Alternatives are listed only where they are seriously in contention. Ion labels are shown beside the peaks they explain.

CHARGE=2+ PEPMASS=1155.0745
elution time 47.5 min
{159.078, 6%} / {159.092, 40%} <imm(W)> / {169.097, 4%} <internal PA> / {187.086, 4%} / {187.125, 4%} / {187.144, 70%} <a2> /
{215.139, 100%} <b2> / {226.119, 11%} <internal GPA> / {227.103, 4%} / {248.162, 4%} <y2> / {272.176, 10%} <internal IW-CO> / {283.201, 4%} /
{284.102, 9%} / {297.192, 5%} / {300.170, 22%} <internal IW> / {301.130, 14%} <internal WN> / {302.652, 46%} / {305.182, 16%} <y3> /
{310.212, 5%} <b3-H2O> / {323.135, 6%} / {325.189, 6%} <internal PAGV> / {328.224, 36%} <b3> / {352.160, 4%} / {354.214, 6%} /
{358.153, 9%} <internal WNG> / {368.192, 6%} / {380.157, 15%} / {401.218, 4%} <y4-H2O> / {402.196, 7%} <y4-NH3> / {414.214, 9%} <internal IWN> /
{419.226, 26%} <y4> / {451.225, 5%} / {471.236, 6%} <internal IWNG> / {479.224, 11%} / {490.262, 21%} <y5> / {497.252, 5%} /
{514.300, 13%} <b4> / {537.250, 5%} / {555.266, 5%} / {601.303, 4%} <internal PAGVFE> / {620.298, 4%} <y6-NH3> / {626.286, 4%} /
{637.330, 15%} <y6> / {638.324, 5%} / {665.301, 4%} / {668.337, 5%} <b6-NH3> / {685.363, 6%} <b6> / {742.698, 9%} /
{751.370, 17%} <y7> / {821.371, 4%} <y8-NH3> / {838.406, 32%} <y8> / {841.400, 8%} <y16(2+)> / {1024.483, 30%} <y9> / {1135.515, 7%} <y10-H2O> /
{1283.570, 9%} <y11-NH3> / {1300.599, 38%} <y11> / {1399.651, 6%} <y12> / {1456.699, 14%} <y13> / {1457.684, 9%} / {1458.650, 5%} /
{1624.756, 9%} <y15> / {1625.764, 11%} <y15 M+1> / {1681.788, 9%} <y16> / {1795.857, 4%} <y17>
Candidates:
1) TIIWNGPAGVFEWSNFANGTK [0.99]
Chemical formula: C108H153N27O30
Error: +2.9 ppm
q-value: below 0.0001
Protein match: Phosphoglycerate kinase (EmuJ_001043100, A0A068YDR2)
Location: 331-351
Protein's organism: Echinococcus multilocularis

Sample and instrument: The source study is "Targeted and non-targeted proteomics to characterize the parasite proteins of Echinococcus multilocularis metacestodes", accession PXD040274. Species sampled: Echinococcus multilocularis. Sample details: material: metacestode vesicle tissue; method: nanoLC C18, Q Exactive, data-dependent label-free. enzyme=trypsin. For these spectra the fragmentation method was HCD.